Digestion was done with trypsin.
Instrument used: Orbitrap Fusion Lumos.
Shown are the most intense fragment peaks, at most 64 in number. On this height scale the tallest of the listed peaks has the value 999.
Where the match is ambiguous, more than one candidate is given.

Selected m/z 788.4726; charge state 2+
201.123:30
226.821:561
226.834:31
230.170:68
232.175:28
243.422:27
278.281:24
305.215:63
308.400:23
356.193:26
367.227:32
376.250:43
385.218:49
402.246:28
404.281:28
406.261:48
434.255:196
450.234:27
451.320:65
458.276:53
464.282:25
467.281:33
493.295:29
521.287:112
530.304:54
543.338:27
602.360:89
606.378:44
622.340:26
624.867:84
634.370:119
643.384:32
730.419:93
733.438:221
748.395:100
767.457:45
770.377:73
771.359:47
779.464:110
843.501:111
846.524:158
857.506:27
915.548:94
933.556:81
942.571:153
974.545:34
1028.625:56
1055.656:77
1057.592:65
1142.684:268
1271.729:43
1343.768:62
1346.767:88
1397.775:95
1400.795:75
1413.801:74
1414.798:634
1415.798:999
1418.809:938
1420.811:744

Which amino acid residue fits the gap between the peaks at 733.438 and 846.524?
The spacing comes out at 113.086. That corresponds to leucine or isoleucine (L/I), residue mass 113.084.

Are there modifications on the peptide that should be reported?
Yes, list a TMTpro tag on the N-terminus.

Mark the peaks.
402.246: y3 +NLR, 530.304: y4 +Q, 643.384: y5 +L, 730.419: y6 +S, 843.501: y7 +I, 942.571: y8 +V, 1055.656: y9 +I, 1142.684: y10 +S, 434.255: b1 +(+304.21)-E, 521.287: b2 +S, 634.370: b3 +I, 733.438: b4 +V, 846.524: b5 +I, 933.556: b6 +S, 385.218: y3-NH3, 915.548: b6-H2O, 1028.625: b7-H2O, 406.261: a1, 493.295: a2, 606.378: a3, 779.464: precursor-H2O++, 356.193: internal LQN, 305.215: intact tag

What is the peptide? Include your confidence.
(+304.21)-ESIVISLQNLR
Confidence in the match: 99%
Could also be: -